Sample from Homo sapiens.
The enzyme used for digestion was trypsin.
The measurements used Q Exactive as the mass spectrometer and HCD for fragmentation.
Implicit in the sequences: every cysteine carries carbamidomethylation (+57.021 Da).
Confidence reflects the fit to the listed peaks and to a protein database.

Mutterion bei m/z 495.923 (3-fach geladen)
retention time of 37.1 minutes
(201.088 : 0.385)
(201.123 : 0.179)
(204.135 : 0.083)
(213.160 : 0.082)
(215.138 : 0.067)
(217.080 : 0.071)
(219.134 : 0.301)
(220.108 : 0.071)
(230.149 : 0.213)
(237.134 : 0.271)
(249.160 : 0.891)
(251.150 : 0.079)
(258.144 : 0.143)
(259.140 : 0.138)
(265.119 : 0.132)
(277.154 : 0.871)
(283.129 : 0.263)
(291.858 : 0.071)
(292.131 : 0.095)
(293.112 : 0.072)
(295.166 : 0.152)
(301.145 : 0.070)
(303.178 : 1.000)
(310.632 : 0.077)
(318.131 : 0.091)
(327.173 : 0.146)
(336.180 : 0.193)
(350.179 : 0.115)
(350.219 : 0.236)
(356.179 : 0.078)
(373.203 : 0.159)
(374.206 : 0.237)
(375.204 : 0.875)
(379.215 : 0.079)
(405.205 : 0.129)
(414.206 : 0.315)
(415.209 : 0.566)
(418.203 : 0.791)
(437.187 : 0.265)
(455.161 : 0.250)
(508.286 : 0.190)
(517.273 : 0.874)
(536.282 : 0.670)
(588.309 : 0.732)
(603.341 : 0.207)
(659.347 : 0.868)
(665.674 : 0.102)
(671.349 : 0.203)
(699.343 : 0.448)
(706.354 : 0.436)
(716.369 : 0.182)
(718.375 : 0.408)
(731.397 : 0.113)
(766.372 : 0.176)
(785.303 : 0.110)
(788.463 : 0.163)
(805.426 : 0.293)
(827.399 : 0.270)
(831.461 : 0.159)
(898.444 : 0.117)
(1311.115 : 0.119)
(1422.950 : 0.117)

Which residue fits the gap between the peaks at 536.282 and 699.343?
A gap of 163.061 fits tyrosine (Y), residue mass 163.063.

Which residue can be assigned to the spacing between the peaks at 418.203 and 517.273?
The residue mass of valine (V) is 99.068, which matches the gap of 99.070.

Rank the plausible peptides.
* VHLGEYQAAVDGAR - very high

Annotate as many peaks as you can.
  237.134 b2
  251.150 internal-HL
  259.140 y5^2
  265.119 internal-EY-CO
  292.131 internal-YQ
  293.112 internal-EY
  303.178 y3
  350.179 b6^2
  350.219 b3
  405.205 b7-H2O^2
  414.206 b7^2
  418.203 y4
  508.286 a5
  517.273 y5
  536.282 b5
  588.309 y6
  659.347 y7
  671.349 a6
  699.343 b6
  827.399 b7
  898.444 b8

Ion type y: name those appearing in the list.
y3, y4, y5, y6 and y7.